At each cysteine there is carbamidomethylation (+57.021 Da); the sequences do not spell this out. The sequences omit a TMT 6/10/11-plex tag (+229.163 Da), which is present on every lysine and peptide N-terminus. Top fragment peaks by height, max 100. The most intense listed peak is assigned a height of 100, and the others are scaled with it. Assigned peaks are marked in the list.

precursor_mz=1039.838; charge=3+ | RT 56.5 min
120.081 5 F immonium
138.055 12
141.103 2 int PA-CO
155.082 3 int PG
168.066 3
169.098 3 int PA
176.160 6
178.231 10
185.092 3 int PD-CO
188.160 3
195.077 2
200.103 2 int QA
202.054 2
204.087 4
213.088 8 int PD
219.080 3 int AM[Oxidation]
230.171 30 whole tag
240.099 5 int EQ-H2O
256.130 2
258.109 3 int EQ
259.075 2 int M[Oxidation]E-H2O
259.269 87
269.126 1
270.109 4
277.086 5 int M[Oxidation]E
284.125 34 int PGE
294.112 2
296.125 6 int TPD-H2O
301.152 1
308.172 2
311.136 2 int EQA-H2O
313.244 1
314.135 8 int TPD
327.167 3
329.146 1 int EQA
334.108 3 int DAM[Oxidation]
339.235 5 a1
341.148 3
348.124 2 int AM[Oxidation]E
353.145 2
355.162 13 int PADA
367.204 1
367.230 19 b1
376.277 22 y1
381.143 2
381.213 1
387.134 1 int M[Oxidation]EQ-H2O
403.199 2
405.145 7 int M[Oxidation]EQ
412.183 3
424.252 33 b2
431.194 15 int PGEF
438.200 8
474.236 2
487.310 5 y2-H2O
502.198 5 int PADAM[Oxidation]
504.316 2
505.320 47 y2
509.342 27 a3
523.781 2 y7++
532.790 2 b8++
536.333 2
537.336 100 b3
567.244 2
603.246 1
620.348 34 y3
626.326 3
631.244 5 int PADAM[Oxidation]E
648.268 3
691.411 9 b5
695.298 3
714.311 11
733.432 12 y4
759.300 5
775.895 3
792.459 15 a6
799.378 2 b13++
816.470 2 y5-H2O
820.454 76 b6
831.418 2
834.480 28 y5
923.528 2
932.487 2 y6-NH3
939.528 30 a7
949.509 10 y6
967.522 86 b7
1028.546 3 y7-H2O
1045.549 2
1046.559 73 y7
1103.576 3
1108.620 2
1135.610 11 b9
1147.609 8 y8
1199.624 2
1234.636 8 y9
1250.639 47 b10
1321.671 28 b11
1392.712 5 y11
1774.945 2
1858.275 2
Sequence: HGLPGEFPADAM[Oxidation]EQASSTPDTIDEK, 0.99
Formula: C128[13C]8H211N31[15N]2O48S
Calculated mass: 3116.5014 Da
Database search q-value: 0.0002
Species: Bacillus subtilis
Neutral mass: 3116.492 Da
Order not shown by the fragments: P4-G5, M12-E13, A15-S16

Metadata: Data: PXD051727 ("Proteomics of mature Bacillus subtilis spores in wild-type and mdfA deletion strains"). Sample from Bacillus subtilis PY79. The sample: strain: PY79; material: mature spores; extract: high pH reversed-phase peptide fraction; fraction: 1. Proteolysis was carried out with trypsin. Instrument for these spectra: Orbitrap Fusion.